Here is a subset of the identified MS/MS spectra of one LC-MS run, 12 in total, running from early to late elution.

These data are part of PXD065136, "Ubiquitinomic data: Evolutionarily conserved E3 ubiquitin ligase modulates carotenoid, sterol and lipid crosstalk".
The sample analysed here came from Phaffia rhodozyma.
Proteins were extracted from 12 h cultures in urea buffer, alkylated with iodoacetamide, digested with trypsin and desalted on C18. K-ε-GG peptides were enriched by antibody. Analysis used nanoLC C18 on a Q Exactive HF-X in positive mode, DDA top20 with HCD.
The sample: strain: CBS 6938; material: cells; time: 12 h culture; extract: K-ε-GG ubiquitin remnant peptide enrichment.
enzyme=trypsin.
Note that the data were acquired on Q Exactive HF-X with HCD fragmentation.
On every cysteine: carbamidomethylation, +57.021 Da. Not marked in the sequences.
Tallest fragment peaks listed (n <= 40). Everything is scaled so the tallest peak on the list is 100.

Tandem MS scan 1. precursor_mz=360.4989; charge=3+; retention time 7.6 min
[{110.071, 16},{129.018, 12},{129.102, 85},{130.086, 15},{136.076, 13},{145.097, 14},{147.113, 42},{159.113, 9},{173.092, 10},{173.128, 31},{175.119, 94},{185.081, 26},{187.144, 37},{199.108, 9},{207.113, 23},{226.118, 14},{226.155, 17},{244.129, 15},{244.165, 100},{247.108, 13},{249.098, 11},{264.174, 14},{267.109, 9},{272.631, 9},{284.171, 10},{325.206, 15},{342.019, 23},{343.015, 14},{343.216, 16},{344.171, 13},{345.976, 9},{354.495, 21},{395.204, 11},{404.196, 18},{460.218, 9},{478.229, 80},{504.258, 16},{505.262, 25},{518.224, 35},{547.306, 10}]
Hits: {"EYKDMEHK": 0.99}
Formula: C46H70N12O16S
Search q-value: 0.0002
Marked peaks:
y1	147.11
y2	284.17
y3++	207.11
y4++	272.63
y1-H2O	129.10
y1-NH3	130.09
y3-H2O	395.20
b4-H2O	518.22
p-H2O+++	354.50
imm(H)	110.07
imm(Y)	136.08

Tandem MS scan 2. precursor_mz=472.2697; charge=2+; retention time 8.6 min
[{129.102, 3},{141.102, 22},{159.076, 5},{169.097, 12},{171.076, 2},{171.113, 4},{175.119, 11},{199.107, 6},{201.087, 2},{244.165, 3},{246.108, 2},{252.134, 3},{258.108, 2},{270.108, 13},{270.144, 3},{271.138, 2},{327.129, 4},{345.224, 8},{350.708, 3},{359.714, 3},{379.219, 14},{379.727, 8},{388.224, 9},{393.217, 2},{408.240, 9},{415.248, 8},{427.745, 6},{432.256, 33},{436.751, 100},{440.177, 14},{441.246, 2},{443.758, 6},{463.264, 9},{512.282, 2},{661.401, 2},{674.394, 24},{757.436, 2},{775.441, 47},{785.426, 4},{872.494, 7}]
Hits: {"APTK(gg)SGLR": 0.99}
Formula: C39H70N14O13
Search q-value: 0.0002
Taxon: Phaffia rhodozyma
Marked peaks:
y1	175.12
y3	345.22
y4	432.26
y5	674.39
y6	775.44
y6++	388.22
y7	872.49
y7++	436.75
b2	169.10
b3	270.14
b4	512.28
y6-H2O	757.44
y6-H2O++	379.22
y7-H2O++	427.75
b3-H2O	252.13
a2	141.10
p-H2O++	463.26
int. GL	171.11
int. PT	199.11
int. PTK(gg)	441.25

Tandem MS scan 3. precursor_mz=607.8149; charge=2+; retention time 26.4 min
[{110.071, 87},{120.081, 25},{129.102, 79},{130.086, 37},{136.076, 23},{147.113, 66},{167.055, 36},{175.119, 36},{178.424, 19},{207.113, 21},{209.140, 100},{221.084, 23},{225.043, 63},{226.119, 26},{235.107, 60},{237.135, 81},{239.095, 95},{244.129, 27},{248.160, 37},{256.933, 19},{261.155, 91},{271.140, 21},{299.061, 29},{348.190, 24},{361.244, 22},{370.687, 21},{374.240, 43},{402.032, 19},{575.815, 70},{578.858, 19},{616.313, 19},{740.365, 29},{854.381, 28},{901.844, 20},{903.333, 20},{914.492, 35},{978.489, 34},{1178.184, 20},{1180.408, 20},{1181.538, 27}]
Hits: {"HVNM(ox)DIQLTK": 0.90}
Formula: C51H87N15O17S
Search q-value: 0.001
Taxon: Phaffia rhodozyma
Marked peaks:
y1	147.11
y2	248.16
y3	361.24
y8	978.49
b2	237.14
b7	854.38
y1-H2O	129.10
y1-NH3	130.09
y8-CH4SO	914.49
a2	209.14
p-CH4SO++	575.82
imm(H)	110.07

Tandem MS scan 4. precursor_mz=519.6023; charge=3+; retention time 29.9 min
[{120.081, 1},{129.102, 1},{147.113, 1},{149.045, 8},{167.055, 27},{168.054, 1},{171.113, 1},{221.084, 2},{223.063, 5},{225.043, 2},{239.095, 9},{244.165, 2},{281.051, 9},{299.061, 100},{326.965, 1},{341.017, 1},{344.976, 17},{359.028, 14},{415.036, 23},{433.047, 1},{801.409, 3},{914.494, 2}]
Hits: {"IGSADAQLGEK(gg)EPK": 0.90}
Formula: C65H109N19O25
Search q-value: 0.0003
Marked peaks:
y1	147.11
y2	244.17
y6	801.41
y7	914.49
b2	171.11
y1-H2O	129.10

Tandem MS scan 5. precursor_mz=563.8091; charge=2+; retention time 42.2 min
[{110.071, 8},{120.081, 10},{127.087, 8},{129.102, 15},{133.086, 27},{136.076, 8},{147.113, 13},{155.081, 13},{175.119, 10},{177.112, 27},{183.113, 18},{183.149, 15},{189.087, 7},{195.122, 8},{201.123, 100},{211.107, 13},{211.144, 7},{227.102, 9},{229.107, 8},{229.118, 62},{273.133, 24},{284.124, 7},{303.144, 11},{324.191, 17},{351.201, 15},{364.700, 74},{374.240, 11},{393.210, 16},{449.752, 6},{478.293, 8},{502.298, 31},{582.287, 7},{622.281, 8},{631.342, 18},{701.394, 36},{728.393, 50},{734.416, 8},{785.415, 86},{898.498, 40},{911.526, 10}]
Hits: {"EVLGPEGANIK": 0.99}
Formula: C49H83N13O17
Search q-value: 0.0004
Taxon: Phaffia rhodozyma
Marked peaks:
y1	147.11
y3	374.24
y5	502.30
y6	631.34
y7	728.39
y7++	364.70
y8	785.42
y8++	393.21
y9	898.50
y9++	449.75
b2	229.12
y1-H2O	129.10
b2-H2O	211.11
b3-H2O	324.19
a2	201.12
int. GP-CO	127.09
int. GP	155.08
int. PE	227.10
int. GPE	284.12
int. PEGANI	582.29

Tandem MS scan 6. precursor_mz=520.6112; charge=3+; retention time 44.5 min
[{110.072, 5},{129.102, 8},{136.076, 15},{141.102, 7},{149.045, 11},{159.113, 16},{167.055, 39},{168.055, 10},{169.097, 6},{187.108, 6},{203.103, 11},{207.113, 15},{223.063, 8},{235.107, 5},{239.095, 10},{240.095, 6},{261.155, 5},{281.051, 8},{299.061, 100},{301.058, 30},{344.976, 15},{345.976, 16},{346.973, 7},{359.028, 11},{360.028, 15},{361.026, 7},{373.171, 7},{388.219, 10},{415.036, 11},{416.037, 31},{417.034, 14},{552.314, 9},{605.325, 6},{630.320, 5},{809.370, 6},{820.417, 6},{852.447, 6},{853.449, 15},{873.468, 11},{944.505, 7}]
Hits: {"AYVGHLVGSAGSSINK": 0.90}
Formula: C68H110N20O22
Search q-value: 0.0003
Taxon: Phaffia rhodozyma
Marked peaks:
y2	261.16
y6	605.33
y9	820.42
b2	235.11
y1-H2O	129.10
a2	207.11
imm(H)	110.07
imm(Y)	136.08

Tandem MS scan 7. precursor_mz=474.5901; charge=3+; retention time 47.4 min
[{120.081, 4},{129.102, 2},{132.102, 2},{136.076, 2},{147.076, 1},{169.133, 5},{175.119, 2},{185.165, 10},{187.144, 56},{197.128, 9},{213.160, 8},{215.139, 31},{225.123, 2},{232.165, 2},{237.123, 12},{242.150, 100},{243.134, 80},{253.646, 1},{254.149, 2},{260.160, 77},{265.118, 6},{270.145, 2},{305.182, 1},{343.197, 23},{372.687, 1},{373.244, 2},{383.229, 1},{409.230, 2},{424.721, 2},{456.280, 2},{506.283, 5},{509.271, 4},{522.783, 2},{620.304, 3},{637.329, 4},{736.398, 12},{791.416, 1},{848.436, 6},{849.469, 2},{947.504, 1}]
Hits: {"TYLPVGPSTPPHR": 0.90}
Formula: C65H100N18O18
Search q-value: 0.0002
Taxon: Phaffia rhodozyma
Marked peaks:
y1	175.12
y3	409.23
y4	506.28
y4++	253.65
y7	791.42
y8	848.44
y8++	424.72
y9	947.50
y10++	522.78
b2	265.12
a2	237.12
imm(Y)	136.08
Probably mixed in: VLVQGFTGK/2 at m/z 474.78, with b2 213.16, y3 305.18, y5 509.27, y6 637.33, y7 736.40

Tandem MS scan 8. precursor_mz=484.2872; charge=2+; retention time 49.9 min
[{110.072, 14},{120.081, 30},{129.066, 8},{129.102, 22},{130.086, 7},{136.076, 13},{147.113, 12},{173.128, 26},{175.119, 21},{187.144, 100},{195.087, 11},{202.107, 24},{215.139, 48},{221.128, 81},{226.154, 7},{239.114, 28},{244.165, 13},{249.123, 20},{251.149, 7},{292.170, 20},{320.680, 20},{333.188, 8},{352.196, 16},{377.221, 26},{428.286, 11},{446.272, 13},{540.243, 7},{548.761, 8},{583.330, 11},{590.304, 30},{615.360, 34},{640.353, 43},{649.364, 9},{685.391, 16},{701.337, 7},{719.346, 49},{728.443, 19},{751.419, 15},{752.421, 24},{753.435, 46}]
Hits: {"TLLGHLTGR": 0.99}
Formula: C42H74N14O12
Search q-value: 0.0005
Taxon: Phaffia rhodozyma
Marked peaks:
y1	175.12
y3	333.19
y4	446.27
y5	583.33
y5++	292.17
y6	640.35
y6++	320.68
y7	753.44
y7++	377.22
b2	215.14
a2	187.14
int. HLT	352.20
imm(H)	110.07

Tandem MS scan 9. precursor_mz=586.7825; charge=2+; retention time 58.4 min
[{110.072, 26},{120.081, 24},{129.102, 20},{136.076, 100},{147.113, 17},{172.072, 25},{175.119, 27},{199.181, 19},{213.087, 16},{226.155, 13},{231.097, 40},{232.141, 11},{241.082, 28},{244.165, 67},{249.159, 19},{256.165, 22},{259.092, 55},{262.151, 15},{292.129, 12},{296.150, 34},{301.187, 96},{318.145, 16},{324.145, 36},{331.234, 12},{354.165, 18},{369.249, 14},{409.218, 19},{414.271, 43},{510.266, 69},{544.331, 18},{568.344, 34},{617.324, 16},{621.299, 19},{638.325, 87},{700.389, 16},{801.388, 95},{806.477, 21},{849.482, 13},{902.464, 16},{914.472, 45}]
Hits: {"EELYQTFSR": 0.99}
Formula: C52H77N13O18
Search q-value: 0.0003
Taxon: Phaffia rhodozyma
Marked peaks:
y1	175.12
y2	262.15
y3	409.22
y4	510.27
y5	638.33
y6	801.39
y7	914.47
b2	259.09
y5-NH3	621.30
b2-H2O	241.08
b3-H2O	354.17
a2	231.10
int. YQ	292.13
imm(F)	120.08
imm(Y)	136.08

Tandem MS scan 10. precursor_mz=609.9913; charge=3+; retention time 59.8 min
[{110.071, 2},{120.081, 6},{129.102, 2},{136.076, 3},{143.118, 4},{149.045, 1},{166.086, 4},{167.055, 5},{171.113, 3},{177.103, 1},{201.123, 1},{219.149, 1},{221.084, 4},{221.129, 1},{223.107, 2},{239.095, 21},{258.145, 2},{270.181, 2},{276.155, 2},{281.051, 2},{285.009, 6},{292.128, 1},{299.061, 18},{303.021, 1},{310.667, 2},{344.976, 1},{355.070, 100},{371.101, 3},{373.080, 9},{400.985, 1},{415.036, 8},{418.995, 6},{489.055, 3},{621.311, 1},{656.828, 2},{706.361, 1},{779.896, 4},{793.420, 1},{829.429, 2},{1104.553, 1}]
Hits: {"GLVFVAHGLSQAEKDEK": 0.90}
Formula: C81H130N22O26
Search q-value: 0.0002
Taxon: Phaffia rhodozyma
Marked peaks:
y2	276.16
y10	1104.55
y11++	621.31
y12++	656.83
y13++	706.36
y14++	779.90
y15++	829.43
b2	171.11
b3	270.18
y1-H2O	129.10
y2-H2O	258.15
a2	143.12
imm(H)	110.07
imm(F)	120.08

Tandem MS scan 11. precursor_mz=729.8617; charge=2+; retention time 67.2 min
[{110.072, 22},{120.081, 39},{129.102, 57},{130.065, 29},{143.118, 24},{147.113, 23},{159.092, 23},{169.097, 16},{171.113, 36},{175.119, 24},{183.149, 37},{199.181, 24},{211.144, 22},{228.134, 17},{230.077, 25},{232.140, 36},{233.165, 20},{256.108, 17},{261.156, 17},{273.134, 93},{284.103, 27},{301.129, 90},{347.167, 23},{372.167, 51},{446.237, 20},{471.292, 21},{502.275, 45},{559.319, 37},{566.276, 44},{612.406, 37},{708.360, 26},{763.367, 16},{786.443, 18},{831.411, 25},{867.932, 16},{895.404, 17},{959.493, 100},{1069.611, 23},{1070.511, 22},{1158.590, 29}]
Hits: {"NWAQPVNQWTSK": 0.90}
Formula: C66H95N19O19
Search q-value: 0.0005
Taxon: Phaffia rhodozyma
Marked peaks:
y1	147.11
y6	763.37
y8	959.49
y10	1158.59
b2	301.13
b3	372.17
y1-H2O	129.10
b2-NH3	284.10
a2	273.13
imm(W)	159.09

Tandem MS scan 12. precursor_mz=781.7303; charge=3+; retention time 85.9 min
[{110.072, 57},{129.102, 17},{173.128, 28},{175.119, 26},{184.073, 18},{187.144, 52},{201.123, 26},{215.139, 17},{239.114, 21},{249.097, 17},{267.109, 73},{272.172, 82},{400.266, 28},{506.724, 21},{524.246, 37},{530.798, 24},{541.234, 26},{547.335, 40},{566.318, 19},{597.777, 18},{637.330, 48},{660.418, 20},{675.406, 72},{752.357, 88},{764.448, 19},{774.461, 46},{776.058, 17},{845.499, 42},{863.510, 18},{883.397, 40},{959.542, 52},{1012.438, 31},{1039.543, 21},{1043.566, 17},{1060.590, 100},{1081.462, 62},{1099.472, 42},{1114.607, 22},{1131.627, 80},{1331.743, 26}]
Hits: {"HESGLIDMESLATNANLFKPR": 0.99}
Formula: C101H163N29O33S
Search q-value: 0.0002
Taxon: Phaffia rhodozyma
Marked peaks:
y1	175.12
y2	272.17
y3	400.27
y4	547.34
y5	660.42
y6	774.46
y7	845.50
y8	959.54
y9	1060.59
y9++	530.80
y10	1131.63
y10++	566.32
y12	1331.74
b2	267.11
b5	524.25
b6	637.33
b7	752.36
b8	883.40
b9	1012.44
b9++	506.72
b10	1099.47
y9-NH3	1043.57
y10-NH3	1114.61
b2-H2O	249.10
b10-H2O	1081.46
b10-H2O++	541.23
b11-H2O++	597.78
a2	239.11
p-NH3+++	776.06
int. SL-CO	173.13
int. SL	201.12
imm(H)	110.07